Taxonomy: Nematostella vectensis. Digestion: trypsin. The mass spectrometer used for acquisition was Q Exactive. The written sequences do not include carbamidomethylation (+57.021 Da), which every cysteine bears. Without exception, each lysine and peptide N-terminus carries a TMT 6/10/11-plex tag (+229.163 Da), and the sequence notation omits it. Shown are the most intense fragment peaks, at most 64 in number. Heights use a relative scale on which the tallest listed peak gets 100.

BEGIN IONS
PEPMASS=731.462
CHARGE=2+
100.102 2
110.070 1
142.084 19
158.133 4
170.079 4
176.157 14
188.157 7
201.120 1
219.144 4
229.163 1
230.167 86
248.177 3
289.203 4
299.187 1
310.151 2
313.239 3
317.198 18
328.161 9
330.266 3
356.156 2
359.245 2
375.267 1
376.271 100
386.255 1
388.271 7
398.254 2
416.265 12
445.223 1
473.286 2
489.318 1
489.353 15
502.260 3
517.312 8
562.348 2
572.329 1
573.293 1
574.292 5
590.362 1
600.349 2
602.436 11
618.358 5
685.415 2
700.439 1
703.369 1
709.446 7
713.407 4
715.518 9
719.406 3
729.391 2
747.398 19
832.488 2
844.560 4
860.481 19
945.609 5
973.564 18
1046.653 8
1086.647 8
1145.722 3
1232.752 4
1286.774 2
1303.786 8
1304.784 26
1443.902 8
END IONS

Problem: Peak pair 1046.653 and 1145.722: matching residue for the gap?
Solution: The spacing comes out at 99.069. That corresponds to valine (V), residue mass 99.068.

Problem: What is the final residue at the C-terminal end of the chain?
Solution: K, lysine.

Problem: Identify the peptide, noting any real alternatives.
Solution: SVTTELLIK
Assignment confidence: confident, 99%

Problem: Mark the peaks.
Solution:
int. VT: 201.120
intact tag: 230.167
a_1: 289.203
b_1: 317.198
y_1-NH3: 359.245
y_1: 376.271
a_2: 388.271
b_2-H2O: 398.254
b_2: 416.265
int. TTEL: 445.223
a_3: 489.318
y_2: 489.353
b_3: 517.312
a_4: 590.362
b_4-H2O: 600.349
y_3: 602.436
b_4: 618.358
y_4: 715.518
a_5: 719.406
b_5-H2O: 729.391
b_5: 747.398
a_6: 832.488
y_5: 844.560
b_6: 860.481
y_6: 945.609
b_7: 973.564
y_7: 1046.653
b_8: 1086.647
y_8: 1145.722

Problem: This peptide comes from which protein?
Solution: Citrate synthase (NEMVEDRAFT_v1g82156, A7RI62), residues 419 to 427.

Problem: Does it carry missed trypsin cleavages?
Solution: Zero missed sites.

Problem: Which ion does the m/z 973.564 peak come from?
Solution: m/z 973.564, ion b_7, the first 7 residues (SVTTELL), charge 1+.